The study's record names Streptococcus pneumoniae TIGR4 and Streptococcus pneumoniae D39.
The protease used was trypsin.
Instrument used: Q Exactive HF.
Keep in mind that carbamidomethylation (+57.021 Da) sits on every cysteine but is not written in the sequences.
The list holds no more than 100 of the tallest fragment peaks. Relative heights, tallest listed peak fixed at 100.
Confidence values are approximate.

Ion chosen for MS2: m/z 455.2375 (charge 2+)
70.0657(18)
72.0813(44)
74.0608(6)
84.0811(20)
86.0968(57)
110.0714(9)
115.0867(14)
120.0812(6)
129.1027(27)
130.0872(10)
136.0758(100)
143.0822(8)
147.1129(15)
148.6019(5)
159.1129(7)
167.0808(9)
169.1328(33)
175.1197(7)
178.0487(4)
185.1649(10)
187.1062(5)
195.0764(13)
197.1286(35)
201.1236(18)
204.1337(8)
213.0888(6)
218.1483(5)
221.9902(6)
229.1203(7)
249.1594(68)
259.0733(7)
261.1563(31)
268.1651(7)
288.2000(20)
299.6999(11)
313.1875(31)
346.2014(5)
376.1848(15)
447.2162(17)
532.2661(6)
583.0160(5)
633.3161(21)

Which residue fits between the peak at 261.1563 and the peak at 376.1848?
With a residue mass of 115.0269, aspartate (D) matches the gap of 115.0285.

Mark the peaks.
ion	m/z
y1 +K	147.1129
y2 +G	204.1337
y3 +G	261.1563
y4 +D	376.1848
y5 +A	447.2162
y7 +SV	633.3161
y1-H2O	129.1027
y1-NH3	130.0872
y2-NH3	187.1062
a2	249.1594
internal-IS	201.1236
Imm-V	72.0813
Imm-K-NH3	84.0811
Imm-L/I	86.0968
Imm-Y	136.0758

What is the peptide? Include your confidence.
YISVADGGK - confident, 99%

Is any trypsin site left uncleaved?
Missed cleavages: none.

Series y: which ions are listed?
y1, y2, y3, y4, y5 and y7.

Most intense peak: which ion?
You are looking at Imm-Y at m/z 136.0758, which corresponds to the immonium ion of tyrosine.